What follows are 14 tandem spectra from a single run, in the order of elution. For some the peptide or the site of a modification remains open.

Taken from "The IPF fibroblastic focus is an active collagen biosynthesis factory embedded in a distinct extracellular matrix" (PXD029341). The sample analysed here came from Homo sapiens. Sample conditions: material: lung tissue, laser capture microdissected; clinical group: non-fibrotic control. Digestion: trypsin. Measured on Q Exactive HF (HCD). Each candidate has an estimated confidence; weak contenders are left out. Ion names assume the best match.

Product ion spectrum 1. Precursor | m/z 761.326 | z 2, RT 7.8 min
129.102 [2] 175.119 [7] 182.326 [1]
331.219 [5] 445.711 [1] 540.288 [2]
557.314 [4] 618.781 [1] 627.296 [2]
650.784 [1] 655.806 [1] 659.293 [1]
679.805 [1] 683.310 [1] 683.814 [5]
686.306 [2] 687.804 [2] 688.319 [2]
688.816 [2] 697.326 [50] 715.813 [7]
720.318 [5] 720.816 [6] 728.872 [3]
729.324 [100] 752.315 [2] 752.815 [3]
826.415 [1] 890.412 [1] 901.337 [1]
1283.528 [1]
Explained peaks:
* 175.119 = y1 +R
* 331.219 = y2 +R
* 557.314 = y4 +PE
* 890.412 = y7 +GM(ox)E
* 445.711 = y7^2+
* 659.293 = y12^2+
* 687.804 = y13^2+ +G
* 540.288 = y4-NH3
* 826.415 = y7-CH4SO
* 627.296 = y12-CH4SO^2+
* 650.784 = y12-NH3^2+
* 655.806 = y13-CH4SO^2+
* 901.337 = b10-CH4SO
* 1283.528 = b13-CH4SO
* 729.324 = precursor-CH4SO^2+
* 752.315 = precursor-H2O^2+
* 752.815 = precursor-NH3^2+
Possible peptides:
  M(ox)GPSGGEGM(ox)EPERR: good, 90%
From protein: LIM and SH3 domain protein 1 (LASP1, Q14847) | Species: Homo sapiens

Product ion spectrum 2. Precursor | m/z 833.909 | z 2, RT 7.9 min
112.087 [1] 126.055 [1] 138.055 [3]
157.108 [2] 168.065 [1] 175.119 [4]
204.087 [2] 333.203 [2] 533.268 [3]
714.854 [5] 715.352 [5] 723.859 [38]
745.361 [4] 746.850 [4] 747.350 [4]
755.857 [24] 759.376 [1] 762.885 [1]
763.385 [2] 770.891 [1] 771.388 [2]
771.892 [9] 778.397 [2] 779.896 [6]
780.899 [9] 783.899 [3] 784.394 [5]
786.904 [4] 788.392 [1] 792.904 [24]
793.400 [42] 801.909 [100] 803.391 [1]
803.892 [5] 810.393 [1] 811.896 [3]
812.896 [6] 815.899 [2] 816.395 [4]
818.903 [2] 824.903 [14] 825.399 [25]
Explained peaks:
* 175.119 = y1 +R
* 533.268 = y5
* 755.857 = y15^2+
* 746.850 = b15^2+
* 157.108 = y1-H2O
* 759.376 = y7-NH3
* 723.859 = y15-CH4SO^2+
* 747.350 = y15-NH3^2+
* 801.909 = precursor-CH4SO^2+
* 824.903 = precursor-H2O^2+
* 825.399 = precursor-NH3^2+
* 112.087 = R-NH3 immonium
Possible peptides:
  RM(ox)FGGPGTASRPSSSR: tentative, 60%
  none of these: tentative, 40%

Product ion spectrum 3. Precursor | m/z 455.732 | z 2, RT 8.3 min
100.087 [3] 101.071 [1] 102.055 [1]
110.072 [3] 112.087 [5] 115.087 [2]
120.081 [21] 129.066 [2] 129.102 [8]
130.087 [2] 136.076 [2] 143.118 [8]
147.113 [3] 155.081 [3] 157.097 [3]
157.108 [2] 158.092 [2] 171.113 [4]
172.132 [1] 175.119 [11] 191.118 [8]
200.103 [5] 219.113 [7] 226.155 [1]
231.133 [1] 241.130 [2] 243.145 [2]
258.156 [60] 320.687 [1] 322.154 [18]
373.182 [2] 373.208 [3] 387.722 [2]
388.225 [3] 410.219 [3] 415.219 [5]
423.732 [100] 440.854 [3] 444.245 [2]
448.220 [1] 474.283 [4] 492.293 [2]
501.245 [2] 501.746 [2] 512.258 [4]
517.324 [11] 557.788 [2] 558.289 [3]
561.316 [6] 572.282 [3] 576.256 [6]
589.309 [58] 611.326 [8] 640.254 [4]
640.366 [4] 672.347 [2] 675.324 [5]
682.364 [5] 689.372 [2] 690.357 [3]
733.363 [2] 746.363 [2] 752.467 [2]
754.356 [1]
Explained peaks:
* 175.119 = y1 +R
* 322.154 = y2 +M(ox)
* 219.113 = b2 +FA
* 474.283 = b4 +VR
* 589.309 = b5 +D
* 157.108 = y1-H2O
* 158.092 = y1-NH3
* 258.156 = y2-CH4SO
* 373.182 = y3-CH4SO
* 576.256 = y4-NH3
* 675.324 = y5-NH3
* 746.363 = y6-NH3
* 572.282 = b5-NH3
* 672.347 = b6-CH4SO
* 191.118 = a2
* 561.316 = a5
* 423.732 = precursor-CH4SO^2+
* 112.087 = R-NH3 immonium
* 120.081 = F immonium
Possible peptides:
  FAVRDM(ox)R: firm, 99%

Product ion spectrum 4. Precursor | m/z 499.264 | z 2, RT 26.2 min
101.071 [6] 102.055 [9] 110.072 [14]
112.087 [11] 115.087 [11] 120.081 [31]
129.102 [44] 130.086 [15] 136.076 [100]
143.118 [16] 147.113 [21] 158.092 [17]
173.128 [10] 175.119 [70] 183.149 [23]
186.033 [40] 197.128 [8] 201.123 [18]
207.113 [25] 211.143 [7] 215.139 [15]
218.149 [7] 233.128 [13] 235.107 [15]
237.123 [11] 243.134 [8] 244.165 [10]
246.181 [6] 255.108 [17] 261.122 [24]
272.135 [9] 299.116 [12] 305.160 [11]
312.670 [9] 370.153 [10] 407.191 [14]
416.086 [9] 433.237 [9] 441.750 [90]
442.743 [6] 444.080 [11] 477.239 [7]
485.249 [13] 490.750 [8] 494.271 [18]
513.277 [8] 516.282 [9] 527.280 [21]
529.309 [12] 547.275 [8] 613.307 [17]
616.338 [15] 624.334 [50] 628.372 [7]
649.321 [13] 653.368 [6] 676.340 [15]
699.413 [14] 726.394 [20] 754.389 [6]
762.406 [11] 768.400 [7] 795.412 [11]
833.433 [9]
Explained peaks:
* 175.119 = y1 +R
* 485.249 = y3 +YF
* 613.307 = y4 +Q
* 726.394 = y5 +L
* 441.750 = y6^2+ +R
* 272.135 = b2 +DR
* 513.277 = b4 +LQ
* 676.340 = b5 +Y
* 158.092 = y1-NH3
* 305.160 = y2-NH3
* 433.237 = y6-NH3^2+
* 255.108 = b2-NH3
* 490.750 = precursor-NH3^2+
* 101.071 = Q immonium
* 112.087 = R-NH3 immonium
* 120.081 = F immonium
* 136.076 = Y immonium
Possible peptides:
  DRLQYFR: firm, 99%
From protein: Ras GTPase-activating-like protein IQGAP1 (IQGAP1, P46940) | Species: Homo sapiens

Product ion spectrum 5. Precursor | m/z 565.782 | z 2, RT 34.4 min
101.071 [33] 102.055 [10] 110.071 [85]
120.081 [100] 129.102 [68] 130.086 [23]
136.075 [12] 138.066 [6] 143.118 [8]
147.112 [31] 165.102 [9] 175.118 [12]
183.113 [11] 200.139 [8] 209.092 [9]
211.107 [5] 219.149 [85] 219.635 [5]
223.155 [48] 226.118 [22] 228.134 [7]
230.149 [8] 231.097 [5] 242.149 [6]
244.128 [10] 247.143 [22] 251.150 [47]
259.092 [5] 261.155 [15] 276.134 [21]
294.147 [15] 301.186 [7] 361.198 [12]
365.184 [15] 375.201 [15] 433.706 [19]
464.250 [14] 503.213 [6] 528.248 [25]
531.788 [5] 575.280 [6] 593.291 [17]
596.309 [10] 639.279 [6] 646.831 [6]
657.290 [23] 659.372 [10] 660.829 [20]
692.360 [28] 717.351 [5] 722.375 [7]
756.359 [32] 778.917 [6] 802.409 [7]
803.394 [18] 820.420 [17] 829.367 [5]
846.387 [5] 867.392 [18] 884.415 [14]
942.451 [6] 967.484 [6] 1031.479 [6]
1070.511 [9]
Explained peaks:
* 147.112 = y1 +K
* 294.147 = y2 +M(ox)
* 365.184 = y3 +A
* 528.248 = y4 +Y
* 657.290 = y5 +E
* 756.359 = y6 +V
* 884.415 = y7 +Q
* 1031.479 = y8 +F
* 247.143 = b2 +VF
* 375.201 = b3 +Q
* 129.102 = y1-H2O
* 130.086 = y1-NH3
* 230.149 = y2-CH4SO
* 301.186 = y3-CH4SO
* 464.250 = y4-CH4SO
* 593.291 = y5-CH4SO
* 639.279 = y5-H2O
* 692.360 = y6-CH4SO
* 820.420 = y7-CH4SO
* 867.392 = y7-NH3
* 433.706 = y7-H2O^2+
* 967.484 = y8-CH4SO
* 219.149 = a2
* 101.071 = Q immonium
* 102.055 = E immonium
* 120.081 = F immonium
* 136.075 = Y immonium
Possible peptides:
  VFQVEYAM(ox)K: firm, 99%
From protein: Proteasome subunit alpha type-3 (PSMA3, P25788) | Species: Homo sapiens

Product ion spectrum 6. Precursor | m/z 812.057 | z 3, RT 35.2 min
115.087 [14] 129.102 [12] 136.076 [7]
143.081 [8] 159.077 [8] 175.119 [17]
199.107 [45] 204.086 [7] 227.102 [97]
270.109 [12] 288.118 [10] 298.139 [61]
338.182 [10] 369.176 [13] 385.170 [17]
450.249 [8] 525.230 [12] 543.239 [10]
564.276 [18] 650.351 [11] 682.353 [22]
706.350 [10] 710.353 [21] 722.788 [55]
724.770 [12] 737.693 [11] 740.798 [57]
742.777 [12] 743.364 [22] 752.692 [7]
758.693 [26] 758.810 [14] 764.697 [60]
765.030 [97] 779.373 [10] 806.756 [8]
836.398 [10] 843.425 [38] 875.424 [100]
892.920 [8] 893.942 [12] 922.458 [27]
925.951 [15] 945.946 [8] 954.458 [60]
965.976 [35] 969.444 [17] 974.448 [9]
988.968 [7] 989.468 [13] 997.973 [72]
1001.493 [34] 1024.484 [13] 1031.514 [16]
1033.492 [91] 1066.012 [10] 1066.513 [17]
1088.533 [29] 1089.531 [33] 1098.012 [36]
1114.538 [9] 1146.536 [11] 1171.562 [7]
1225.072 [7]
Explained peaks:
* 450.249 = y3 +M(ox)RK
* 682.353 = y11^2+
* 875.424 = y15^2+
* 925.951 = y16^2+ +T
* 954.458 = y17^2+ +G
* 997.973 = y18^2+ +S
* 1033.492 = y19^2+ +A
* 1098.012 = y20^2+ +E
* 1146.536 = y21^2+ +P
* 764.697 = y21^3+
* 143.081 = b2 +AA
* 369.176 = b4 +PE
* 129.102 = y1-H2O
* 1089.531 = y8-NH3
* 650.351 = y11-CH4SO^2+
* 843.425 = y15-CH4SO^2+
* 893.942 = y16-CH4SO^2+
* 922.458 = y17-CH4SO^2+
* 945.946 = y17-NH3^2+
* 965.976 = y18-CH4SO^2+
* 988.968 = y18-H2O^2+
* 989.468 = y18-NH3^2+
* 1001.493 = y19-CH4SO^2+
* 1024.484 = y19-H2O^2+
* 1066.012 = y20-CH4SO^2+
* 1114.538 = y21-CH4SO^2+
* 115.087 = a2
* 270.109 = int. EAS-H2O
* 288.118 = int. EAS
* 298.139 = int. APE
* 385.170 = int. PEAS
* 543.239 = int. PEASGT
* 765.030 = y21^3+ iso1
* 1066.513 = y20-CH4SO^2+ iso1
Possible peptides:
  AAPEASGTPSSDAVSRLEEEM(ox)RK: good, 90%
From protein: Coronin-1A (CORO1A, P31146) | Species: Homo sapiens

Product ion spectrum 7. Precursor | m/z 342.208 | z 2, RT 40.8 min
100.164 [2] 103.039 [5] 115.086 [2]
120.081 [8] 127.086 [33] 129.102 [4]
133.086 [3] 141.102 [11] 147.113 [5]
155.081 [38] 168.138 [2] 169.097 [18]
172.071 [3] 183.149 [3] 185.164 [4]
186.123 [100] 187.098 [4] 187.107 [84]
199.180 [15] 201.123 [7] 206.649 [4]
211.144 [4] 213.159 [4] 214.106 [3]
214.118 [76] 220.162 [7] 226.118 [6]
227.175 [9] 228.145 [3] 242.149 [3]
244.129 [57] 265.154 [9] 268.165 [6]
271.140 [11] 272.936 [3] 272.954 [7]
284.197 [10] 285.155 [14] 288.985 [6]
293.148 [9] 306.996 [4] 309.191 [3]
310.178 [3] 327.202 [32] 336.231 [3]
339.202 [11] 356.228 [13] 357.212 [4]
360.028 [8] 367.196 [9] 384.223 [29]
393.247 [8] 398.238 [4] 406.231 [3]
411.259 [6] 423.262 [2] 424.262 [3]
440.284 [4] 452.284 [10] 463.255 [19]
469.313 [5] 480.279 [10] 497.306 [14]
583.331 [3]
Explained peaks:
* 187.107 = y2 +PA
* 244.129 = y3 +G
* 357.212 = y4 +I
* 214.118 = b2 +NV
* 327.202 = b3 +I
* 440.284 = b4 +I
* 497.306 = b5 +G
* 169.097 = y2-H2O
* 226.118 = y3-H2O
* 339.202 = y4-H2O
* 309.191 = b3-H2O
* 310.178 = b3-NH3
* 423.262 = b4-NH3
* 480.279 = b5-NH3
* 186.123 = a2
* 469.313 = a5
* 127.086 = int. GP-CO
* 155.081 = int. GP
* 185.164 = int. VI-CO
* 199.180 = int. II-CO
* 213.159 = int. VI
* 227.175 = int. II
* 268.165 = int. IGP
* 284.197 = int. IIG
Possible peptides:
  NVIIGPA: good, 95%
From protein: Protein-glutamine gamma-glutamyltransferase 2 (TGM2, P21980) | Species: Homo sapiens

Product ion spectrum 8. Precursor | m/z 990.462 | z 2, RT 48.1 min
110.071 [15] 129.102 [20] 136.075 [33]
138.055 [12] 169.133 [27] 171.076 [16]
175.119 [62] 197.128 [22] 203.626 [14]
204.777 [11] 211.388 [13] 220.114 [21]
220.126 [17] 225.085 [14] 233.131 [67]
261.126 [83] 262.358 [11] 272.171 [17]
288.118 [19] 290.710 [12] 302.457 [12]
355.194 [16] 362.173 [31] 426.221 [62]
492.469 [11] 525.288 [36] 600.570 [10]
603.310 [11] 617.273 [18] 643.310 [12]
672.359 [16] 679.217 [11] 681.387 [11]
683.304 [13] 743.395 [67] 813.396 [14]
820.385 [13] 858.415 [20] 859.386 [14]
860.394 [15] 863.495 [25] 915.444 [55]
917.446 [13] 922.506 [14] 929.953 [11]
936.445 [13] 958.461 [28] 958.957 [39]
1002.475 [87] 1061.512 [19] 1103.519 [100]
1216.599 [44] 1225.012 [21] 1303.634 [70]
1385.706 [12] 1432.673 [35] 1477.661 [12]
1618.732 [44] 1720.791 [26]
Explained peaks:
* 175.119 = y1 +R
* 426.221 = y4 +GGH
* 525.288 = y5 +V
* 672.359 = y6 +F
* 743.395 = y7 +A
* 858.415 = y8 +D
* 915.444 = y9 +G
* 1002.475 = y10 +S
* 1103.519 = y11 +T
* 1216.599 = y12 +L
* 1303.634 = y13 +S
* 1432.673 = y14 +E
* 1618.732 = y16 +GE
* 860.394 = y17^2+ +T
* 261.126 = b2 +M(ox)L
* 362.173 = b3 +T
* 643.310 = y13-H2O^2+
* 197.128 = b2-CH4SO
* 355.194 = b4-CH4SO
* 813.396 = b8-CH4SO
* 859.386 = b8-H2O
* 233.131 = a2
* 958.461 = precursor-CH4SO^2+
* 288.118 = int. TGE
* 110.071 = H immonium
* 958.957 = precursor-CH4SO^2+ iso1
Possible peptides:
  M(ox)LTGEESLTSGDAFVGGHR: firm, 99%
From protein: Phospholipid-transporting ATPase ABCA3 (ABCA3, Q99758) | Species: Homo sapiens

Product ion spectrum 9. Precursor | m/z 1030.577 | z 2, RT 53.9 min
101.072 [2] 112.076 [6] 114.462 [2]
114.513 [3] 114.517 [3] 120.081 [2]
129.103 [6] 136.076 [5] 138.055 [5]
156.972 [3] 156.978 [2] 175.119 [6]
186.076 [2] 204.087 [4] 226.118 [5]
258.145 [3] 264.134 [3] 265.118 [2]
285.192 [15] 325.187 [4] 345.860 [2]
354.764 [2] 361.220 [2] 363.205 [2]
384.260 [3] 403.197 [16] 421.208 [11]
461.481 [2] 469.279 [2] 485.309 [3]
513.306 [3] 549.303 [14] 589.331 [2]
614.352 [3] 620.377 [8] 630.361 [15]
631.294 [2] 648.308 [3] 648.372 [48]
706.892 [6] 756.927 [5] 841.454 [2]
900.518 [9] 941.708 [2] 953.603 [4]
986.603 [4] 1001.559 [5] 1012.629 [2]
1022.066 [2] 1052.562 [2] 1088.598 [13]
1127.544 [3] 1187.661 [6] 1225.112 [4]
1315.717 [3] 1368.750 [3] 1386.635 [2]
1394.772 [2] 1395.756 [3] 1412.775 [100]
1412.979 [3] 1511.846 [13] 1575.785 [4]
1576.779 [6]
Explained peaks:
* 175.119 = y1 +R
* 361.220 = y3 +VS
* 589.331 = y5 +VE
* 900.518 = y8 +PTL
* 1001.559 = y9 +T
* 1088.598 = y10 +S
* 1187.661 = y11 +V
* 1315.717 = y12 +Q
* 1412.775 = y13 +P
* 706.892 = y13^2+
* 1511.846 = y14 +V
* 265.118 = b2 +YT
* 1394.772 = y13-H2O
* 1395.756 = y13-NH3
* 1022.066 = precursor-NH3^2+
* 226.118 = int. PQ
* 325.187 = int. VPQ
* 101.072 = Q immonium
* 136.076 = Y immonium
Possible peptides:
  YTRKVPQVSTPTLVEVSR: firm, 99%
From protein: Albumin (ALB, P02769) | Species: Bos taurus

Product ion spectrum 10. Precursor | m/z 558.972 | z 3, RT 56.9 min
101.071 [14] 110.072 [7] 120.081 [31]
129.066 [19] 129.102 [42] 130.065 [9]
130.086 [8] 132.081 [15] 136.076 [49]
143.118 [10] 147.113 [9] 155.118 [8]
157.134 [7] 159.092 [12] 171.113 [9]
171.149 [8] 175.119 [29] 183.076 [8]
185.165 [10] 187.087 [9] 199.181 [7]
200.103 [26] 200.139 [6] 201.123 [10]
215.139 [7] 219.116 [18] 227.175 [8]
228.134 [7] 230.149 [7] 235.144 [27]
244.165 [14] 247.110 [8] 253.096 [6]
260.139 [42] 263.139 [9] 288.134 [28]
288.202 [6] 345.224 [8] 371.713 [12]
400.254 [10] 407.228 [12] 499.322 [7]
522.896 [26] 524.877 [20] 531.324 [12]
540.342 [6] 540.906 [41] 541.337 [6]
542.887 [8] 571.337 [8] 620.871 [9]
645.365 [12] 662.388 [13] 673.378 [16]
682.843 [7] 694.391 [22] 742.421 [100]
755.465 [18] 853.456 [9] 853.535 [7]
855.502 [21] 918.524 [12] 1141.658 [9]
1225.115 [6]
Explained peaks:
* 175.119 = y1 +R
* 345.224 = y3 +LG
* 531.324 = y5 +SV
* 645.365 = y6 +N
* 742.421 = y7 +P
* 371.713 = y7^2+
* 855.502 = y8 +L
* 1141.658 = y11 +GTK
* 571.337 = y11^2+
* 620.871 = y12^2+ +V
* 694.391 = y13^2+ +M(ox)
* 288.134 = b2 +TW
* 662.388 = y13-CH4SO^2+
* 260.139 = a2
* 400.254 = int. GTKL
* 159.092 = W immonium
Possible peptides:
  TWM(ox)VGTKLPNSVLGR: firm, 99%
From protein: EH domain-containing protein 2 (EHD2, Q9NZN4) | Species: Homo sapiens

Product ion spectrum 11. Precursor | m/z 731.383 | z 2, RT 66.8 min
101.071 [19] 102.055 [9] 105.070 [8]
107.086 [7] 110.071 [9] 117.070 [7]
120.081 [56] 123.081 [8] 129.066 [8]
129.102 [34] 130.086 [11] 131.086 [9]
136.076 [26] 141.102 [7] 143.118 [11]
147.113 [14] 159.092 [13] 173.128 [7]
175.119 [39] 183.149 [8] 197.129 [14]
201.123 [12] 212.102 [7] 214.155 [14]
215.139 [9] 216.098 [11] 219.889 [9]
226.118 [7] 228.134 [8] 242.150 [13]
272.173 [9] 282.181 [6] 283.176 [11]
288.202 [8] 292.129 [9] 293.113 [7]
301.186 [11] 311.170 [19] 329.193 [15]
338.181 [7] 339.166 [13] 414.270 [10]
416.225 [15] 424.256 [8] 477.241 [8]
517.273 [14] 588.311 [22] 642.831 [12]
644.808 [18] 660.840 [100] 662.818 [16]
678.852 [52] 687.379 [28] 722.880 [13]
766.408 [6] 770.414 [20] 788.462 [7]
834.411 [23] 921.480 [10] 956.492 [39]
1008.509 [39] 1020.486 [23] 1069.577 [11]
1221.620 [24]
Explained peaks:
* 175.119 = y1 +R
* 329.193 = y3 +PG
* 416.225 = y4 +S
* 517.273 = y5 +T
* 588.311 = y6 +A
* 687.379 = y7 +V
* 834.411 = y8 +M(ox)
* 1020.486 = y9 +W
* 129.066 = b2 +AG
* 216.098 = b3 +S
* 770.414 = y8-CH4SO
* 956.492 = y9-CH4SO
* 1069.577 = y10-CH4SO
* 311.170 = b4-H2O
* 424.256 = b5-H2O
* 101.071 = a2
* 159.092 = W immonium
Possible peptides:
  AGSLLWM(ox)VATSPGR: firm, 99%
From protein: SUN domain-containing protein 2 (SUN2, Q9UH99) | Species: Homo sapiens

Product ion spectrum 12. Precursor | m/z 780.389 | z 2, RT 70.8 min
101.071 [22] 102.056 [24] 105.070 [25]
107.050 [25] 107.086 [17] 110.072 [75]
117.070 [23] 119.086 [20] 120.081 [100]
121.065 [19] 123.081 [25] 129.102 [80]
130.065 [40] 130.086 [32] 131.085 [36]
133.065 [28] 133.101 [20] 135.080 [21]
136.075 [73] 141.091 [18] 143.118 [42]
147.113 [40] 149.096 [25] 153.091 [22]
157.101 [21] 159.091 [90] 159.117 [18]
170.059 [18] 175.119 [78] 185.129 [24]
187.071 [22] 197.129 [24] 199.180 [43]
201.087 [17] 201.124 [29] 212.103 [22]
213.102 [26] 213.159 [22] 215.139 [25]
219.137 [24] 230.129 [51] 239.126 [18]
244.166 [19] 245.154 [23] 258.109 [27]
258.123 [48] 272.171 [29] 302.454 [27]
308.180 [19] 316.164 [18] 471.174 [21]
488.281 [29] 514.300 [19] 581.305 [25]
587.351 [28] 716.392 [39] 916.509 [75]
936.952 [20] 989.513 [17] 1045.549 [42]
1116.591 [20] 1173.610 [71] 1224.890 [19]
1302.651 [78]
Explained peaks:
* 175.119 = y1 +R
* 488.281 = y4 +LAE
* 587.351 = y5 +V
* 716.392 = y6 +E
* 916.509 = y8 +SL
* 1045.549 = y9 +E
* 1116.591 = y10 +A
* 1173.610 = y11 +G
* 1302.651 = y12 +E
* 258.123 = b2 +WA
* 230.129 = a2
* 258.109 = int. AEG
* 102.056 = E immonium
* 159.091 = W immonium
Possible peptides:
  WAEGAESLEVLAER: firm, 99%
From protein: [F-actin]-monooxygenase MICAL1 (MICAL1, Q8TDZ2) | Species: Homo sapiens

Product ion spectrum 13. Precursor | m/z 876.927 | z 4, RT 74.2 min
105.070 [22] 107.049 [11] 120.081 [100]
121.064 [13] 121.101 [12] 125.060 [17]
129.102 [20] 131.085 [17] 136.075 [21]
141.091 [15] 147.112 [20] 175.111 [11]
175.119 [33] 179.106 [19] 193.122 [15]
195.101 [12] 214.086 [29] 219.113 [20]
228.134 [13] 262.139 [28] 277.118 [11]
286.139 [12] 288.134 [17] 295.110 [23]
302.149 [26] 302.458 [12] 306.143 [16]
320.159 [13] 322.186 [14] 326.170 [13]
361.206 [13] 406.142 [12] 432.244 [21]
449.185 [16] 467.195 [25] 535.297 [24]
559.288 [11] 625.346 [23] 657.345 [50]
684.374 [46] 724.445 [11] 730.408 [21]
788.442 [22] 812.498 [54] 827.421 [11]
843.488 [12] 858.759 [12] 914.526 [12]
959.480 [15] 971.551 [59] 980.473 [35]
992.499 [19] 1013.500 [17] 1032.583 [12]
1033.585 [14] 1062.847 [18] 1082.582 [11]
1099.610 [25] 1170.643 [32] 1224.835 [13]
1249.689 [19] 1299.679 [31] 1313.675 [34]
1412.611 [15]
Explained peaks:
* 175.119 = y1 +R
* 788.442 = y7
* 559.288 = y10^2+ +EEA
* 1313.675 = y12 +PV
* 657.345 = y12^2+
* 980.473 = y26^3+
* 1013.500 = y27^3+ +V
* 320.159 = b3 +ATF
* 467.195 = b4 +M(ox)
* 724.445 = y7-CH4SO
* 1249.689 = y12-CH4SO
* 625.346 = y12-CH4SO^2+
* 302.149 = b3-H2O
* 449.185 = b4-H2O
* 326.170 = int. PVE
* 120.081 = F immonium
* 136.075 = Y immonium
Possible peptides:
  ATFM(ox)VGSYGPRPEEYEFLTPVEEAPKGM(ox)LAR: tentative, 60%
  none of these: tentative, 40%

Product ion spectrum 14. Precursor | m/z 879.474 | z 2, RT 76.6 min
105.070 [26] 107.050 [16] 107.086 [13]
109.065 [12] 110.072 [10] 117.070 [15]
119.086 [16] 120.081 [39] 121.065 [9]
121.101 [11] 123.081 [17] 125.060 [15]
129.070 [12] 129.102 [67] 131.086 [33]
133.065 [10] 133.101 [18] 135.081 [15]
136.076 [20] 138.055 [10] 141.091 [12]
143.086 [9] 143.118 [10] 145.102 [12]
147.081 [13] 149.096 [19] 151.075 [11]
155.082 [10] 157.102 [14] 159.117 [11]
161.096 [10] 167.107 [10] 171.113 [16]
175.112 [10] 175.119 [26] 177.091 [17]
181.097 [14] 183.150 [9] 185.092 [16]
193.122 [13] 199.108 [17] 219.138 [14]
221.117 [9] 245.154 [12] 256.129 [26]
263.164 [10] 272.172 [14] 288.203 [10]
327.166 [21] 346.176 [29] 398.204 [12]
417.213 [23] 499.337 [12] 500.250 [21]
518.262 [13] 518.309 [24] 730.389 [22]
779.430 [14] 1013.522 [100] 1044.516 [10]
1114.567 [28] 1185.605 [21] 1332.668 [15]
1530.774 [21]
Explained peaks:
* 175.119 = y1 +R
* 272.172 = y2 +P
* 518.309 = y4 +FV
* 730.389 = y6 +PD
* 1013.522 = y8 +PW
* 1114.567 = y9 +T
* 1185.605 = y10 +A
* 1332.668 = y11 +F
* 1530.774 = y13 +PT
* 346.176 = int. PTF
* 417.213 = int. PTFA
* 518.262 = int. PTFAT
* 120.081 = F immonium
Possible peptides:
  KVPTFATPWPDFVPR: firm, 99%
From protein: Thyroglobulin (TG, P01266) | Species: Homo sapiens